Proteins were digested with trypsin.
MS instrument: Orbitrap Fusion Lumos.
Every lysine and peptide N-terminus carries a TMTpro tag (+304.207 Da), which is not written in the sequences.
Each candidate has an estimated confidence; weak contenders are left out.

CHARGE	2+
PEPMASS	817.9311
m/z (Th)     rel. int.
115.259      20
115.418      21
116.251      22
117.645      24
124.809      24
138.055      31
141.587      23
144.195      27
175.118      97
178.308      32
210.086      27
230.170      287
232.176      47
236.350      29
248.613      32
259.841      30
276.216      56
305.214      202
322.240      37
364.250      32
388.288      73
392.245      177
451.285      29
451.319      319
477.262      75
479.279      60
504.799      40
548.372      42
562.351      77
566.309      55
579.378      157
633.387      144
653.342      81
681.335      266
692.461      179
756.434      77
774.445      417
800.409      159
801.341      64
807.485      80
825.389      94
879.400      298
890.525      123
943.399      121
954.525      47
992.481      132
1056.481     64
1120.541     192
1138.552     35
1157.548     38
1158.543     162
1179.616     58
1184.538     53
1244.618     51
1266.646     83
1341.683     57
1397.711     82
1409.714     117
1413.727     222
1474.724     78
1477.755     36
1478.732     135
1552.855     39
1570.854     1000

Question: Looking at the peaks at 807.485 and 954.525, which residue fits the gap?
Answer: The residue mass of methionine (M) with oxidation is 147.035, which matches the gap of 147.040.

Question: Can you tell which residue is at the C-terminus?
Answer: K (lysine).

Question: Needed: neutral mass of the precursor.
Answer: Neutral mass = 2 × (m/z − 1.00728) = 1633.848 Da.

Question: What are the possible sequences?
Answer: SSSDM[Oxidation]DLQK
Assignment confidence: secure, 99%

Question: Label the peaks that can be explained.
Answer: [(451.32, "y1"), (879.40, "b6-CH4SO"), (681.34, "b4"), (305.21, "intact tag"), (1120.54, "b8-CH4SO"), (692.46, "y3"), (392.25, "b1"), (579.38, "y2"), (992.48, "b7-CH4SO"), (890.53, "y5-CH4SO"), (943.40, "b6"), (653.34, "a4"), (807.49, "y4"), (562.35, "y2-NH3"), (1056.48, "b7"), (479.28, "b2"), (1179.62, "y8-CH4SO"), (566.31, "b3"), (1184.54, "b8"), (954.53, "y5"), (364.25, "a1"), (451.29, "a2")]